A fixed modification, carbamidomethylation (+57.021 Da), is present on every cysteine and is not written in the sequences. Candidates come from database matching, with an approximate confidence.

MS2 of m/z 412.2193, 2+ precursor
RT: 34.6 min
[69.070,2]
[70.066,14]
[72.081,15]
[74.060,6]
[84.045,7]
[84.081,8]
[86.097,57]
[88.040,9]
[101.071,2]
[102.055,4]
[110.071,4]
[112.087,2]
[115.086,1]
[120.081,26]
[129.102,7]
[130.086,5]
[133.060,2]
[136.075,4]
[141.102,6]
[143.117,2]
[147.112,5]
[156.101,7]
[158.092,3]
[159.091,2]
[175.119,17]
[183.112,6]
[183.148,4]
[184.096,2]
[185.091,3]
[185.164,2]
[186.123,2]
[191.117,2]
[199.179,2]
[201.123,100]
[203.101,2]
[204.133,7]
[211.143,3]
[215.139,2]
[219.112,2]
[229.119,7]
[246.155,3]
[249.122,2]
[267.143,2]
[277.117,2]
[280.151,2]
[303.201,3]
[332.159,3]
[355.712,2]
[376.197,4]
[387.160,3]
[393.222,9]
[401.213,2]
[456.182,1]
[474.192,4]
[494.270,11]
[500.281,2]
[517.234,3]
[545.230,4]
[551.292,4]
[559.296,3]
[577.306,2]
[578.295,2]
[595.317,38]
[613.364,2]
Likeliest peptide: DITTFAR (0.98)
Modifications: none
Formula: C36H58N10O12
Calculated monoisotopic mass: 822.4236 Da
Precursor error: +0.6 ppm
Intensity explained: 65%
Cleavages seen: 5 of 6
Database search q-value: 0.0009
Stretches of unproven order: D1-I2
Peaks accounted for:
a(2) 201.123
L/I immonium 86.097
y(5) 595.317
F immonium 120.081
y(1) 175.119
y(4) 494.270
a(1) 88.040
y(3) 393.222
b(2) 229.119
T immonium 74.060
y(3)-NH3 376.197
y(2) 246.155
y(1)-NH3 158.092
internal-TT-H2O 185.091
internal-TF 249.122
internal-TT 203.101
R-NH3 immonium 112.087
internal-FA 219.112
y(5)-H2O 577.306
internal-IT 215.139
y(5)-NH3 578.295
internal-FA-CO 191.117

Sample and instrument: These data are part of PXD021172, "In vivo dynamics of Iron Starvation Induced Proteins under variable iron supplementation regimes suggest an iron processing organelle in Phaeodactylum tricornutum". Origin (species): Phaeodactylum tricornutum. Experimental condition: material: cells. Proteins were cut into peptides with trypsin. The instrument in this experiment was Q Exactive Plus.